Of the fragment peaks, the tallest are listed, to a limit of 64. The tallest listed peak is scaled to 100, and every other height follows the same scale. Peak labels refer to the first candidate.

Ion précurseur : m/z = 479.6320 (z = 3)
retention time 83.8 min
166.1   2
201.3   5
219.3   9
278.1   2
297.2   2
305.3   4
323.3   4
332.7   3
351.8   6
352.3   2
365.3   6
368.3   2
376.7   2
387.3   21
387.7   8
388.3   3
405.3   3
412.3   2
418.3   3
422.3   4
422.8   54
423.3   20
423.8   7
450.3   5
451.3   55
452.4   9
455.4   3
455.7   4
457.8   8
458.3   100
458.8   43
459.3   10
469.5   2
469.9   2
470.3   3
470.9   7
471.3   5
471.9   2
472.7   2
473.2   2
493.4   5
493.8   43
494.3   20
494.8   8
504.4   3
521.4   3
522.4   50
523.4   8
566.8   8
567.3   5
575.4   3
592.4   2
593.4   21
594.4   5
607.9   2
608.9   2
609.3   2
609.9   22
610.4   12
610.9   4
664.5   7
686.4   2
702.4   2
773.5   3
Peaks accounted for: y5++ (368.3), b6++ (387.3), b7++ (422.8), y1+ (451.3), y1+ isotope (452.4), b8++ (458.3), b9++ (493.8), y2+ (522.4), y2+ isotope (523.4), y3+ (593.4), y3+ isotope (594.4), y4+ (664.5), b5+ (702.4), b6+ (773.5)
Proposed sequence: (+304.21)-AAIAAAAAAK(+304.21)
Estimated confidence: confident, 99%
PTMs: an iTRAQ 8-plex tag on the N-terminus and an iTRAQ 8-plex tag on K10
Chemical formula: C50[13C]14H113N17[15N]2O17
Calculated mass: 1435.8972 Da
Bonds covered: 5 of 9
Residues whose order the peaks leave open: A1-A5

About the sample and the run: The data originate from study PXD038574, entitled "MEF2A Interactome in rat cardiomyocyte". Origin (species): Rattus norvegicus. Sample details: strain: Sprague Dawley; material: primary neonatal cardiomyocytes; treatment: anti-Flag immunoprecipitation; medium: DMEM/F12 with 10% fetal bovine serum; mixed conditions: 3 Flag-MEF2A transfected and 3 non-transfected control IPs. Protease for the digest: trypsin. Fragmentation was carried out by CID, with Orbitrap Fusion as the instrument. The fragment scans are low resolution (about ±0.5 m/z).